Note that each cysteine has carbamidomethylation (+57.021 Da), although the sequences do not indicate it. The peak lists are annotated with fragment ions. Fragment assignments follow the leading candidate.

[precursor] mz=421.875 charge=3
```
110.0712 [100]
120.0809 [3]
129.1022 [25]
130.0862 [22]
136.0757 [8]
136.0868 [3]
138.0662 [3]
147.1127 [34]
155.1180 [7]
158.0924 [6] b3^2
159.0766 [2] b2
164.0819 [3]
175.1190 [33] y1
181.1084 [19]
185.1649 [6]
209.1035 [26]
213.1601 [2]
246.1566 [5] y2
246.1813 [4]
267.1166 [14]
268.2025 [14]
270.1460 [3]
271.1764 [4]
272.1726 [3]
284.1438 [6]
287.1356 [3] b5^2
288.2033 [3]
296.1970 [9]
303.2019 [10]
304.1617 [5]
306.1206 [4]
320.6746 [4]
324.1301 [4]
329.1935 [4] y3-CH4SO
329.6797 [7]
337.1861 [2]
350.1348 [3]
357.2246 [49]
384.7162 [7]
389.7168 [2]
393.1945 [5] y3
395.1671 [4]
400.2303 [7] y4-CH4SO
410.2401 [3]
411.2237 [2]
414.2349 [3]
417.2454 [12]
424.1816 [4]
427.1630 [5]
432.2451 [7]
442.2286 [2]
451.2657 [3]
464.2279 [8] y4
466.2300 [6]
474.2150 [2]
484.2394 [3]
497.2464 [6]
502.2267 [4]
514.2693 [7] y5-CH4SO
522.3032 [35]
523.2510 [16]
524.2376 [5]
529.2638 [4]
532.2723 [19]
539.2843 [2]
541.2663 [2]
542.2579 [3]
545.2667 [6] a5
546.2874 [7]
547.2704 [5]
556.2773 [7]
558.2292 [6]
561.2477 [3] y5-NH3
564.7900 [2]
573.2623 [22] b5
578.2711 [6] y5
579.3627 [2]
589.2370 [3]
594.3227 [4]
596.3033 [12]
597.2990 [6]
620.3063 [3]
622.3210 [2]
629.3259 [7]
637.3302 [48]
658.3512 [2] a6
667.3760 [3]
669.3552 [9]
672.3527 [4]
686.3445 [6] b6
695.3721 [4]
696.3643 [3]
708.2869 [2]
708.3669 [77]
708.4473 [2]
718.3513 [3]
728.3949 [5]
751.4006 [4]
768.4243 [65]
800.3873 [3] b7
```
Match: ASREELNAM[Oxidation]AR
Reliability: probable
Chemical formula: C49H86N18O19S; Explained intensity: 13%; Bonds covered: 8 of 10; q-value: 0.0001; Protein's organism: Dehalobacter restrictus; Measured neutral mass: 1262.603 Da

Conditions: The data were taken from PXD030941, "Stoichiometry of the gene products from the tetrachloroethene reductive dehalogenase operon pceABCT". The sample is from Dehalobacter restrictus. The digest was prepared with trypsin. Instrument: Orbitrap Exploris 480; fragmentation: HCD.